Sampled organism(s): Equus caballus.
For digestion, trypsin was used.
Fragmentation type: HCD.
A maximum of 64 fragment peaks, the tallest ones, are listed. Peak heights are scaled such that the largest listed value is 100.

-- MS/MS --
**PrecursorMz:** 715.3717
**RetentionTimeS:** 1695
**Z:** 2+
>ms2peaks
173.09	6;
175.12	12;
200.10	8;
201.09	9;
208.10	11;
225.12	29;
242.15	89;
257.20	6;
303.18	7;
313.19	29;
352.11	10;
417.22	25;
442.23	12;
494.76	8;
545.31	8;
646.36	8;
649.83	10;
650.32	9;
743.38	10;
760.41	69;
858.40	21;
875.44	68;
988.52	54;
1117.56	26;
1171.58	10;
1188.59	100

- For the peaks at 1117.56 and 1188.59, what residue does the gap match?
  A gap of 71.03 fits alanine (A), residue mass 71.04.

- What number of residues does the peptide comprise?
  Length: 12 residues.

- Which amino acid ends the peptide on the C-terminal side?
  R (arginine).

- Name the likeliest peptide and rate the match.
  LQAEIDNTKNQR
Estimated probability: 0.99

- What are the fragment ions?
  1188.59: y10
242.15: b2
760.41: y6
875.44: y7
988.52: y8
313.19: b3
225.12: b2-NH3
1117.56: y9
417.22: y3
858.40: y7-NH3
442.23: b4
175.12: y1
743.38: y6-NH3
649.83: y11-H2O²⁺
1171.58: y10-NH3
201.09: internal AE
650.32: y11-NH3²⁺
494.76: y8²⁺
545.31: y4
646.36: y5
200.10: internal QA
303.18: y2
173.09: internal AE-CO

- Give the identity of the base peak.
  Peak m/z 1188.59 -> y10: the last 10 residues (AEIDNTKNQR), charge 1+.

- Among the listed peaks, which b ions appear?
  b2, b3 and b4.

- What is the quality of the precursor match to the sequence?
  The m/z should be 715.3733 in theory, so the error is -2.3 ppm.

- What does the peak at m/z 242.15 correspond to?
  For m/z 242.15, the assignment is b2: the first 2 residues (LQ), charge 1+.